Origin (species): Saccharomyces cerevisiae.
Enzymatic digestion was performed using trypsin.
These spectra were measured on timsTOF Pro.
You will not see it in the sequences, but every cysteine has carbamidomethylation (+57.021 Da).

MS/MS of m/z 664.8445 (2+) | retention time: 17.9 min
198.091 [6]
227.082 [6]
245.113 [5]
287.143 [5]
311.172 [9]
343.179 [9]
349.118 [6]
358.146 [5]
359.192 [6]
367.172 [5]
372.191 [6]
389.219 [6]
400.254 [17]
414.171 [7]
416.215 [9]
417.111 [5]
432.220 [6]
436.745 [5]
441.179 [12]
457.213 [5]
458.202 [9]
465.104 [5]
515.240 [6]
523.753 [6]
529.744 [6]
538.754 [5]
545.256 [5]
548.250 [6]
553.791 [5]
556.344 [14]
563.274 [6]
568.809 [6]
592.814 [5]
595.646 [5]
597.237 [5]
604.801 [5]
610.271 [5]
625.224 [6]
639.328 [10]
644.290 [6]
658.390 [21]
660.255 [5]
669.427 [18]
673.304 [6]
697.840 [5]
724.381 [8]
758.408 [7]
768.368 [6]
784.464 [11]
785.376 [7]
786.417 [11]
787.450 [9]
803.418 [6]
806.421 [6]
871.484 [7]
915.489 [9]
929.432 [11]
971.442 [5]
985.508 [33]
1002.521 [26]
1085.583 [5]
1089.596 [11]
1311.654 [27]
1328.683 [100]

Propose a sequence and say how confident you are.
WGVDSDLGVGPVK
Estimated confidence: 0.99

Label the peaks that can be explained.
- 343.179: b3
- 400.254: y4
- 458.202: b4
- 556.344: y6
- 660.255: b6
- 669.427: y7
- 871.484: y9
- 929.432: b9
- 1085.583: y11
- 1328.683: precursor

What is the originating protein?
Rho-GTPase-activating protein LRG1 (LRG1, P35688), residues 739 to 751.